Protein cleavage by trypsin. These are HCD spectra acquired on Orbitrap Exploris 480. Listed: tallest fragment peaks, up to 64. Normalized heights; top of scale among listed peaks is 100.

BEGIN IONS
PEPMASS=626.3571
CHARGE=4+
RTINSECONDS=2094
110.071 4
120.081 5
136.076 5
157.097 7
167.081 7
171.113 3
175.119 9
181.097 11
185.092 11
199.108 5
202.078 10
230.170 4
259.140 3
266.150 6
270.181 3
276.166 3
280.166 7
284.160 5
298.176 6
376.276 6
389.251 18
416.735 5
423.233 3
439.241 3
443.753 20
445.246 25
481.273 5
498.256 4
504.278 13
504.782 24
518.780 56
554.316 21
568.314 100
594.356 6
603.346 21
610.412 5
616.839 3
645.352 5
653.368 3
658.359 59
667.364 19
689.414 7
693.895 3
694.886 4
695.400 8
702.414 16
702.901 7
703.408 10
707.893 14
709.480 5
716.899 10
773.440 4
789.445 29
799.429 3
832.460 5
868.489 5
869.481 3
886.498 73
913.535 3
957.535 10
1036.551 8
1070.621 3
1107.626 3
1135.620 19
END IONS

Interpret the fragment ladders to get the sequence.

With a charge of 4+, the precursor at m/z 626.3571 amounts to 2501.399 Da as a neutral molecule.

Reading the y ions from the C-terminus, with water plus a proton (19.018) as the start:
y1 175.119: +156.101 = R
y2 276.166: +101.047 = T
y3 389.251: +113.085 = L/I
y4 504.278: +115.027 = D
y5 603.346: +99.068 = V
y6 702.414: +99.068 = V
y7 789.445: +87.031 = S
y8 886.498: +97.053 = P
y9 957.535: +71.037 = A
y10 1070.621: +113.086 = L/I
From the end of the y ladder to the whole peptide (MH+): 1431.79 = a gap, left open

The b ions, taken from the N-terminus, build up from a proton (1.007):
b2 481.273: +480.266 = possibly H + N, after taking off the terminal +229.16 (order not shown)
b3 594.356: +113.083 = L/I
b4 695.400: +101.044 = T
b5 832.460: +137.060 = H
b7 1036.551: +204.091 = possibly F + G (order not shown)
b8 1135.620: +99.069 = V

Across the two ladders, b 1135.620 to the complement of y 1070.621: 297.17 = a gap, left open

From these steps alone: <gap 480.266>LTH<gap 204.091>V<gap 297.17>LAPSVVDLTR. Each L may be isoleucine.

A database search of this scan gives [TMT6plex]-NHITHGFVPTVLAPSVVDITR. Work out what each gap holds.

The gap of 480.266 is [TMT6plex]-NH, calculated 480.265.
The gap of 204.091 is GF, calculated 204.090.
The gap of 297.17 is PTV, calculated 297.169.
The whole peptide comes to 2501.396 Da, against 2501.399 measured.

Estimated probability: 0.99
Fragment assignments: imm. H 110.07, imm. F 120.08, internal-PS-CO 157.10, internal-PS-H2O 167.08, internal-PT-CO 171.11, y1 175.12, internal-PT-H2O 181.10, internal-PS 185.09, internal-PT 199.11, intact tag 230.17, y2-NH3 259.14, internal-PSV-H2O 266.15, y2 276.17, internal-VPT-H2O 280.17, internal-PSV 284.16, internal-VPT 298.18, y3 389.25, b5++ 416.74, y8++ 443.75, b6++ 445.25, b2 481.27, internal-PSVVD 498.26, y4 504.28, b7++ 518.78, b8++ 568.31, b3 594.36, y5 603.35, b9++ 616.84, b10-H2O++ 658.36, b10++ 667.36, b4 695.40, y6 702.41, b11-H2O++ 707.89, b11++ 716.90, b12++ 773.44, y7 789.45, b5 832.46, y8-H2O 868.49, y8 886.50, y9 957.54, b7 1036.55, y10 1070.62, a8 1107.63, b8 1135.62